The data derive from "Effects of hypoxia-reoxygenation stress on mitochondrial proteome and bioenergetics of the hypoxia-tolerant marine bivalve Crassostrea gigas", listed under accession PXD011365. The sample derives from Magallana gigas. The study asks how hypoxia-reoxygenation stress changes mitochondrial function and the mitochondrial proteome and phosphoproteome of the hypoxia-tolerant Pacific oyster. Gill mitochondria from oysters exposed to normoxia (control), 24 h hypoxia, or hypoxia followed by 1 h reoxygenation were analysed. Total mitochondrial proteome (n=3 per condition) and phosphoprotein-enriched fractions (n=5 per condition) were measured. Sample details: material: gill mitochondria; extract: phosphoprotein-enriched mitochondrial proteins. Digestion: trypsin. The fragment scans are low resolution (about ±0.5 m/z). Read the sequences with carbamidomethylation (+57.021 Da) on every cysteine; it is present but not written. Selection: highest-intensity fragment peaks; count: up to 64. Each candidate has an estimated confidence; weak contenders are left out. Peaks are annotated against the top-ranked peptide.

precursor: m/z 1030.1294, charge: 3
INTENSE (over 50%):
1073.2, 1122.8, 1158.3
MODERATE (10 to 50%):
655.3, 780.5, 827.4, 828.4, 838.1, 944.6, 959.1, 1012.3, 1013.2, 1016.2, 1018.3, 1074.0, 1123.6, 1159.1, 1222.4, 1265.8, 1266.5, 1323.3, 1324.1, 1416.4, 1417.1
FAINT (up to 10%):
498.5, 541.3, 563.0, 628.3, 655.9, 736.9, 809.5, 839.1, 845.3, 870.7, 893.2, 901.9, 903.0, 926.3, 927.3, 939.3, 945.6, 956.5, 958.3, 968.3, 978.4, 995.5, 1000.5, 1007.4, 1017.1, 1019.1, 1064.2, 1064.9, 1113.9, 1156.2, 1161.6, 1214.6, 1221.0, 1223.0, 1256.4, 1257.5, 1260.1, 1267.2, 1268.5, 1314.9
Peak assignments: 809.5 -> y6, 995.5 -> y7, 563.0 -> y8^2, 655.3 -> y10^2, 736.9 -> y11^2, 780.5 -> y12^2, 838.1 -> y13^2, 901.9 -> y14^2, 1016.2 -> y16^2, 1073.2 -> y17^2, 1122.8 -> y18^2, 1158.3 -> y19^2, 1222.4 -> y20^2, 1265.8 -> y21^2, 1323.3 -> y22^2, 1416.4 -> y23^2, 845.3 -> b7, 541.3 -> b4-H2O, 628.3 -> b5-H2O, 827.4 -> b7-H2O, 926.3 -> b8-H2O, 1268.5 -> b11-H2O, 944.6 -> y23^3 or b8, 828.4 -> b7-H2O 13C
Proposed peptide: EQWDSQAVNDLQDSYGQEWTYNQRK [0.99]
Modifications: none | Formula: C133H190N38O48 | Mass error: +2.2 ppm | Matched intensity: 62% | Backbone bonds with an ion: 16 of 24 | Neutral mass: 3087.366 Da | Residues whose order the peaks leave open: E1-Q2, D10-L11, G16-Q17, T20-K25